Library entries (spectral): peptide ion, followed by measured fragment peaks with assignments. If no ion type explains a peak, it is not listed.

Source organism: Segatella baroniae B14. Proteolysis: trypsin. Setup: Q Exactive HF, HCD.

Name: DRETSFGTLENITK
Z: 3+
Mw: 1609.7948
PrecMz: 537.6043
m_z: [120.081,129.102,130.086,147.113,230.149,248.160,255.108,272.134,286.123,357.176,361.243,401.173,429.241,474.228,475.288,484.213,495.239,502.222,559.760,560.253,561.259,571.243,586.321,589.256,604.330,717.413,765.348,793.346,818.461,857.472,866.397,875.482,877.372,894.392,1004.531,1232.557]
height: [100,15,12,16,6,26,6,5,4,12,7,4,12,5,19,6,4,12,4,4,15,29,10,63,48,30,6,27,9,18,5,17,5,10,3,4]
ann: ["F immonium","y1-H2O","y1-NH3","y1","y2-H2O","y2","b2-NH3","b2","b5-H2O++","int(LEN)","y3","b3","y8-H2O++","a4","y4","b4-H2O","b9-H2O++","b4","b10-H2O++","b10-NH3++","a5","b5-H2O","y5-H2O","b5","y5","y6","a7","b7","y7","y8-H2O","a8","y8","b8-NH3","b8","y9-H2O","b11-H2O"]
Estimated confidence: 0.99

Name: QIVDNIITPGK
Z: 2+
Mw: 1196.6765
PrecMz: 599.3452
m_z: [84.045,84.081,86.097,101.071,129.102,130.086,147.113,155.081,185.164,186.124,187.108,197.128,199.108,200.139,204.134,213.159,214.155,215.102,215.138,224.139,225.122,228.134,230.077,242.149,283.176,301.186,323.207,324.190,329.145,341.219,343.161,384.223,402.234,438.234,439.219,456.244,497.309,515.319,552.277,553.264,590.339,628.403,665.359,666.349,742.445,778.446,840.447,857.471,879.492,956.541]
height: [9,10,22,6,16,8,18,3,2,4,2,24,1,2,17,2,42,5,3,10,3,2,5,11,6,100,5,7,11,3,6,5,37,6,4,3,3,11,9,7,17,4,11,11,6,7,2,11,5,15]
ann: ["Q-NH3 immonium","K-NH3 immonium","L/I immonium","a1","y1-H2O","y1-NH3","y1","int(PG)","int(IV-CO)","y2-H2O","y2-NH3","int(IT-H2O)","int(TP)","int(NI-CO)","y2","int(IV)","a2","int(VD)","int(IT)","b2-H2O","b2-NH3","int(NI)","int(DN)","b2","y3-H2O","y3","b3-H2O","b3-NH3","int(VDN)","b3","int(DNI)","y4-H2O","y4","b4-H2O","b4-NH3","b4","y5-H2O","y5","b5-H2O","b5-NH3","parent-H2O++","y6","b6-H2O","b6-NH3","y7","b7-H2O","y8-NH3","y8","b8-H2O","y9"]
Estimated confidence: 0.99